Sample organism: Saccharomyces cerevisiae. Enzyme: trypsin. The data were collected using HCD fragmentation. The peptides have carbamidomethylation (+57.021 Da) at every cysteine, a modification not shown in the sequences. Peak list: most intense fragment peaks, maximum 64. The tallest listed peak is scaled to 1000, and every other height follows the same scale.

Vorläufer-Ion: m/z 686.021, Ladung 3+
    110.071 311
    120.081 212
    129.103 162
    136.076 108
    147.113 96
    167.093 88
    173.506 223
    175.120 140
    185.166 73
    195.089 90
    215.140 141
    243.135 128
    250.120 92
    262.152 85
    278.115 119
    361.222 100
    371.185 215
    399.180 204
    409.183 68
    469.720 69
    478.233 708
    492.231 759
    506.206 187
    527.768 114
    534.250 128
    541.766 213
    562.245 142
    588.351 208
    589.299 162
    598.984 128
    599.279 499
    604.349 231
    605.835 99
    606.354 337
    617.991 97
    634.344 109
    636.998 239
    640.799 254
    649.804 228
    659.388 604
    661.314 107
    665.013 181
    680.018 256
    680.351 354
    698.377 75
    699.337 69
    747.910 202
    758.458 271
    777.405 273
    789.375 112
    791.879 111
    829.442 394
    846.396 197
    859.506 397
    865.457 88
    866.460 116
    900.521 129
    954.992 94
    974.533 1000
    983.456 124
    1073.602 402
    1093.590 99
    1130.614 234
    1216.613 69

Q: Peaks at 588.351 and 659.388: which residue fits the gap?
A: The observed gap, 71.037, agrees with the residue mass of alanine (A), 71.037.

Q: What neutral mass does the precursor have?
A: 2055.041 Da, obtained as 3 × (m/z − 1.00728).

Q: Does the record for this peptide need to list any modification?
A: Negative.

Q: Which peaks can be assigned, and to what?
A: 175.120 y1 +R | 262.152 y2 +S | 361.222 y3 +V | 588.351 y5 +NI | 659.388 y6 +A | 758.458 y7 +V | 859.506 y8 +T | 974.533 y9 +D | 1073.602 y10 +V | 605.835 y11++ +H | 634.344 y12++ +G | 698.377 y13++ +Q | 747.910 y14++ +V | 829.442 y15++ +Y | 598.984 y16+++ +H | 617.991 y17+++ +G | 954.992 y18++ +G | 636.998 y18+++ | 399.180 b4 | 562.245 b5 +Y | 661.314 b6 +V | 789.375 b7 +Q | 846.396 b8 +G | 983.456 b9 +H | 492.231 b9++ | 541.766 b10++ +V | 599.279 b11++ +D | 649.804 b12++ +T | 699.337 b13++ +V | 791.879 b15++ +AN | 640.799 b12-H2O++ | 371.185 a4 | 534.250 a5 | 680.018 parent-H2O+++ | 680.351 parent-NH3+++ | 167.093 internal-GH-CO | 195.089 internal-GH | 409.183 internal-GHVD | 110.071 H immonium | 120.081 F immonium | 136.076 Y immonium

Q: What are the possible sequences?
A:
* FGGHYVQGHVDTVANIVSR, probability 0.99